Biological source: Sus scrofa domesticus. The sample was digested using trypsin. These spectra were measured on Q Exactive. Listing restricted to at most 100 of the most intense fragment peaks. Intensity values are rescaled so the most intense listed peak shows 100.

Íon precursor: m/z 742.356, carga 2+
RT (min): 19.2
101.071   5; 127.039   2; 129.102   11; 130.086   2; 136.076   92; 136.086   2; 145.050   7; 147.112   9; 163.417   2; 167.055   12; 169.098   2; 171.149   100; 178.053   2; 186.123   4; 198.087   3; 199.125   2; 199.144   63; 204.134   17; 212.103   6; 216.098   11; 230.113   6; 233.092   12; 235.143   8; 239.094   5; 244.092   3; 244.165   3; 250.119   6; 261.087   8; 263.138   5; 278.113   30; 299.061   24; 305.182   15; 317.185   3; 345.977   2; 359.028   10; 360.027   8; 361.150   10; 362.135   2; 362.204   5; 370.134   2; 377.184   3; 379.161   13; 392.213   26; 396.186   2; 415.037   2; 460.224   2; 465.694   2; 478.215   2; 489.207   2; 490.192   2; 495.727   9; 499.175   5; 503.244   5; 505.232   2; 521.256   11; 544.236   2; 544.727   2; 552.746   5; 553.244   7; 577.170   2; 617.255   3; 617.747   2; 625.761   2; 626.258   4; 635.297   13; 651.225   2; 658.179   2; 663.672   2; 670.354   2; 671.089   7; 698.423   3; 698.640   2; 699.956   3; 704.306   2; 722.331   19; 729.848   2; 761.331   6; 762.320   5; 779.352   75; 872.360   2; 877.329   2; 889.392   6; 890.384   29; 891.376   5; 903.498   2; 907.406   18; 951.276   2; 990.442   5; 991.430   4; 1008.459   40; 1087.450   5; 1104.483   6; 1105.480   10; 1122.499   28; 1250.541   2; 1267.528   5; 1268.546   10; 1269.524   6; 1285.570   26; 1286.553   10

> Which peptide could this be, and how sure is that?
VVYNTQGSNESTGK
Conf.: 99%

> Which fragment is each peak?
imm Q = 101.071; y1-H2O = 129.102; y1-NH3 = 130.086; imm Y = 136.076; y1 = 147.112; a2 = 171.149; y2-H2O = 186.123; NT-H2O internal = 198.087; b2 = 199.144; y2 = 204.134; TQ-H2O internal = 212.103; NT internal = 216.098; TQ internal = 230.113; VY-CO internal = 235.143; NE internal = 244.092; YN-CO internal = 250.119; VY internal = 263.138; YN internal = 278.113; y3 = 305.182; YNT-H2O internal = 361.150; b3 = 362.204; VYN internal = 377.184; YNT internal = 379.161; y4 = 392.213; y10-H2O++ = 495.727; y5-H2O = 503.244; y5 = 521.256; y11-H2O++ = 552.746; y11-NH3++ = 553.244; y6 = 635.297; y7 = 722.331; y8-NH3 = 762.320; y8 = 779.352; y9-H2O = 889.392; y9-NH3 = 890.384; y9 = 907.406; y10-H2O = 990.442; y10-NH3 = 991.430; y10 = 1008.459; y11-H2O = 1104.483; y11-NH3 = 1105.480; y11 = 1122.499; y12-NH3 = 1268.546; y12 = 1285.570

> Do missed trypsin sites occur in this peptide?
No.

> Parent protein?
small monomeric GTPase (A0A8D1XXP8), residues 80 to 93; number of other genes with the same peptide: 3.

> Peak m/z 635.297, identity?
The annotation at m/z 635.297 is y6, which stands for the last 6 residues (NESTGK), charge 1+.

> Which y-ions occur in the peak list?
y1, y2, y3, y4, y5, y6, y7, y8, y9, y10, y11 and y12.